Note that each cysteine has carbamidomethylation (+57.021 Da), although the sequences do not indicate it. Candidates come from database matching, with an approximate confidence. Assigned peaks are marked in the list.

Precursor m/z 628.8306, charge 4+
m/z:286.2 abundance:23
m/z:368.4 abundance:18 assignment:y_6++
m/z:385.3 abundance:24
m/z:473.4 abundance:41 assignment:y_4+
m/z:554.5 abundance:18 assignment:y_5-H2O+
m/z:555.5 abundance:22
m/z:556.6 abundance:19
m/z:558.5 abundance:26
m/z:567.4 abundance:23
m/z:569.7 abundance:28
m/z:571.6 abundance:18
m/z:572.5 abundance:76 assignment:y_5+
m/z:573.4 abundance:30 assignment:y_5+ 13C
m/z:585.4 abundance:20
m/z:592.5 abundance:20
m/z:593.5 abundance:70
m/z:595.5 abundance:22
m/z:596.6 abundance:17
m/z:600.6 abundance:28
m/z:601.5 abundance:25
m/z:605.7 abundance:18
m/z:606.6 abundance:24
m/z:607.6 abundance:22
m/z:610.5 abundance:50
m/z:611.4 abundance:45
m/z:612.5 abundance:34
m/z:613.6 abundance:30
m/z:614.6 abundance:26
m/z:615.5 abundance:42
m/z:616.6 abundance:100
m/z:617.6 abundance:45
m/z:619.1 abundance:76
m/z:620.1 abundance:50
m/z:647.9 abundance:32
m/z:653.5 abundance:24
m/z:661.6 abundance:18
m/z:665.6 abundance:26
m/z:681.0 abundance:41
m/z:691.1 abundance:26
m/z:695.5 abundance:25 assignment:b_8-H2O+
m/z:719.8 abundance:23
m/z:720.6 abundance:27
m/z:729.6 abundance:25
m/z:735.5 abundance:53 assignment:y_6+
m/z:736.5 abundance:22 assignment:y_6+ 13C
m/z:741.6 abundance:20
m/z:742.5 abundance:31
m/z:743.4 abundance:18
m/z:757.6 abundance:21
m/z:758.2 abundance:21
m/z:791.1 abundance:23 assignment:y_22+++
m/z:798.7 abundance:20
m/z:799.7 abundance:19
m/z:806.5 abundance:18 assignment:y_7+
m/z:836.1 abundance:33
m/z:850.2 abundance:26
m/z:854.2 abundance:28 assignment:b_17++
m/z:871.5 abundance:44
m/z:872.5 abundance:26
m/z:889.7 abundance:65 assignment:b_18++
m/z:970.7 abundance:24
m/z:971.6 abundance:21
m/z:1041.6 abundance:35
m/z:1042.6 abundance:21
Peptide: AAVLSLSAVQLHGSEDQAYVNALR
Match probability: 0.99
PTMs: none; Elemental formula: C109H178N32O36; Mass error: -5.9 ppm; Backbone bonds with an ion: 5 of 23; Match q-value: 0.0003; Neutral mass: 2511.293 Da; Order taken from the database: V3-Q17, N21-R24

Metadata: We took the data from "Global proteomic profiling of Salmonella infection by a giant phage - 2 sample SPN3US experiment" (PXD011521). Proteins were proteolysed with trypsin. Mass spectrometer: LTQ Orbitrap Velos. The fragment scans are low resolution (about ±0.5 m/z).